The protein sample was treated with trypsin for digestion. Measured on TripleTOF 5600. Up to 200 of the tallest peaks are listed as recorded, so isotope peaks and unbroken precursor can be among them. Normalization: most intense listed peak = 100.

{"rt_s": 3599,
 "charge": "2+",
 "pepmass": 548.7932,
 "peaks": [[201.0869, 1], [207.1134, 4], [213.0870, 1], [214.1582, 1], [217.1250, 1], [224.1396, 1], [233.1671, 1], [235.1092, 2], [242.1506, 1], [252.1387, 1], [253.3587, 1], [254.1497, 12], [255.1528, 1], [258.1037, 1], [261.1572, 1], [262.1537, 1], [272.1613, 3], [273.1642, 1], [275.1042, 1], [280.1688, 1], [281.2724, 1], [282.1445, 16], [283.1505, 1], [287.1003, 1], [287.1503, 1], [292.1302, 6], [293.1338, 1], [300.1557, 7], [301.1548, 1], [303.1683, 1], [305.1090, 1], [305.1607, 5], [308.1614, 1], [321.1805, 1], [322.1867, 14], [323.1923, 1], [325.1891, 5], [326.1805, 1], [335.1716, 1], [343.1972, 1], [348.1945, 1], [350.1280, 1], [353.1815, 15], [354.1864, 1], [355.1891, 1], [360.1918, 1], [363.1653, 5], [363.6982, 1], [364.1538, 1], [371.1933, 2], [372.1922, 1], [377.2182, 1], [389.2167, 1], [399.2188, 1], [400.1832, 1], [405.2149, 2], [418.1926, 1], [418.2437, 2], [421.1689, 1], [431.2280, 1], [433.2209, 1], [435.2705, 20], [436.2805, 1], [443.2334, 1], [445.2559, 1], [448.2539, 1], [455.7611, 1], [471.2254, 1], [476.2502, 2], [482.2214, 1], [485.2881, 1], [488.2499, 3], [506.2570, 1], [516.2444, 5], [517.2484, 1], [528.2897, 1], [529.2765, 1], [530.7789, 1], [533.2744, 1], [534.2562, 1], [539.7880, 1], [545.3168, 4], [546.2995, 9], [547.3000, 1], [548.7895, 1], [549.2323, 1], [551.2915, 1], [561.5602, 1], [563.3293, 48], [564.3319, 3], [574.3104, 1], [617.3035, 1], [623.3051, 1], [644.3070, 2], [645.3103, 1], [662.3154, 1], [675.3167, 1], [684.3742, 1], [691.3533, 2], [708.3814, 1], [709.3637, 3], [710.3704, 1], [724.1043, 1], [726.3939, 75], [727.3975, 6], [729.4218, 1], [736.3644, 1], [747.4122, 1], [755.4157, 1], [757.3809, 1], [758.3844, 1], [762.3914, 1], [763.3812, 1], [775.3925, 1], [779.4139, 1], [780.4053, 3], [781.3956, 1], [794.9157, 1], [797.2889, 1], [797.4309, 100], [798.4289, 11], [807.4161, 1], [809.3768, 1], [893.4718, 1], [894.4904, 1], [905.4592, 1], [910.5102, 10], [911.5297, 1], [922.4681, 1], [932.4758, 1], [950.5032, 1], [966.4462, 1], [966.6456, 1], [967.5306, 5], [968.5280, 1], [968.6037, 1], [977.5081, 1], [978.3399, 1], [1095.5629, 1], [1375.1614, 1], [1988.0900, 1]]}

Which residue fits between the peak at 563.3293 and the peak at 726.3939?
Gap of 163.0646 observed, consistent with residue mass 163.0633 for tyrosine (Y).

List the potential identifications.
EGIAYQIFR (prob. 99%)

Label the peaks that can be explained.
int. AY-CO = 207.1134, int. AY = 235.1092, int. QI = 242.1506, int. IF = 261.1572, a3 = 272.1613, a3 iso1 = 273.1642, b3-H2O = 282.1445, b3-H2O iso1 = 283.1505, int. YQ = 292.1302, int. YQ iso1 = 293.1338, b3 = 300.1557, y2-NH3 = 305.1607, y2 = 322.1867, y2 iso1 = 323.1923, a4 = 343.1972, b4-H2O = 353.1815, b4-H2O iso1 = 354.1864, int. AYQ = 363.1653, y5^2+ = 363.6982, b4 = 371.1933, int. QIF = 389.2167, y6^2+ = 399.2188, int. YQI = 405.2149, y3-NH3 = 418.2437, y3 = 435.2705, y7^2+ = 455.7611, int. IAYQ = 476.2502, a5 = 506.2570, b5-H2O = 516.2444, b5-H2O iso1 = 517.2484, b5 = 534.2562, p-H2O^2+ = 539.7880, y4-H2O = 545.3168, y4-NH3 = 546.2995, y4-NH3 iso1 = 547.3000, p^2+ = 548.7895, y4 = 563.3293, y4 iso1 = 564.3319, b6-H2O = 644.3070, b6-H2O iso1 = 645.3103, b6 = 662.3154, y5-NH3 = 709.3637, y5-NH3 iso1 = 710.3704, y5 = 726.3939, y5 iso1 = 727.3975, b7-H2O = 757.3809, b7-H2O iso1 = 758.3844, b7 = 775.3925, y6-NH3 = 780.4053, y6 = 797.4309, y6 iso1 = 798.4289, y7-NH3 = 893.4718, y7 = 910.5102, b8 = 922.4681, y8-NH3 = 950.5032, y8 = 967.5306, y8 iso1 = 968.5280